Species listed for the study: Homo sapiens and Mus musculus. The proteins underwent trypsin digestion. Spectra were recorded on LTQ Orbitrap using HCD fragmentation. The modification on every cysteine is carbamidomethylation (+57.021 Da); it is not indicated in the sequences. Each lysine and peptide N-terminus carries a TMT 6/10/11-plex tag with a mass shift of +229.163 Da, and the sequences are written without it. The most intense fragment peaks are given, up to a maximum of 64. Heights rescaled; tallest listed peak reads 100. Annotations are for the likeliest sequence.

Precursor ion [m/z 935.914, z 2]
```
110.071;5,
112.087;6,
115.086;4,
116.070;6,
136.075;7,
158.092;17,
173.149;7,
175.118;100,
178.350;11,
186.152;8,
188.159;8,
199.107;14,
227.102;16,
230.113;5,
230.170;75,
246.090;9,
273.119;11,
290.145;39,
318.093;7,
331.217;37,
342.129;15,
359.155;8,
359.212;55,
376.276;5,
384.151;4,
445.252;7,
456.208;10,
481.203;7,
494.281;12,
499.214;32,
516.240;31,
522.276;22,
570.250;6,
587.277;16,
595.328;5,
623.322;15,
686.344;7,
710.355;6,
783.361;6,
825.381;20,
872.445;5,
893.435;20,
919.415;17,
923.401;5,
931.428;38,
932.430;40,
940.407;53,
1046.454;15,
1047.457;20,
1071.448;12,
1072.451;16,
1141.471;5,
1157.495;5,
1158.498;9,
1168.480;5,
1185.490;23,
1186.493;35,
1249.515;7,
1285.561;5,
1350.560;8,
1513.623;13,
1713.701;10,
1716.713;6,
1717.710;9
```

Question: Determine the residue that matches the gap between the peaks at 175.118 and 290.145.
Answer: Difference 115.027, in line with aspartate (D) (residue mass 115.027).

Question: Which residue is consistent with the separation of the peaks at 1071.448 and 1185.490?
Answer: A residue mass of 114.043, that of asparagine (N), matches the observed gap of 114.042.

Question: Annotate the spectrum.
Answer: 175.118 y1, 290.145 y2, 516.240 y4, 587.277 y5, 686.344 y6, 931.428 y8, 1046.454 y9, 359.212 b1, 522.276 b2, 623.322 b3, 710.355 b4, 825.381 b5, 940.407 b6, 1071.448 b7, 1185.490 b8, 158.092 y1-NH3, 273.119 y2-NH3, 499.214 y4-NH3, 570.250 y5-NH3, 783.361 y7-NH3, 331.217 a1, 494.281 a2, 595.328 a3, 1157.495 a8, 199.107 int(PE-CO), 227.102 int(PE), 246.090 int(MN), 318.093 int(SDD), 342.129 int(PED), 112.087 immonium R-NH3, 136.075 immonium Y, 230.170 cleaved tag, 932.430 y8 M+1, 1047.457 y9 M+1, 1072.451 b7 M+1

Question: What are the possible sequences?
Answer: EYTSDDMNVAPEDR (99%)

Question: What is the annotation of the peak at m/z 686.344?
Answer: The signal at m/z 686.344 corresponds to y6, namely the last 6 residues (VAPEDR), charge 1+.

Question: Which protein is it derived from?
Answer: Brefeldin A-inhibited guanine nucleotide-exchange protein 1 (ARFGEF1, Q9Y6D6, Homo sapiens), residues 1363 to 1376.

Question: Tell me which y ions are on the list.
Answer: y1, y2, y4, y5, y6, y8 and y9.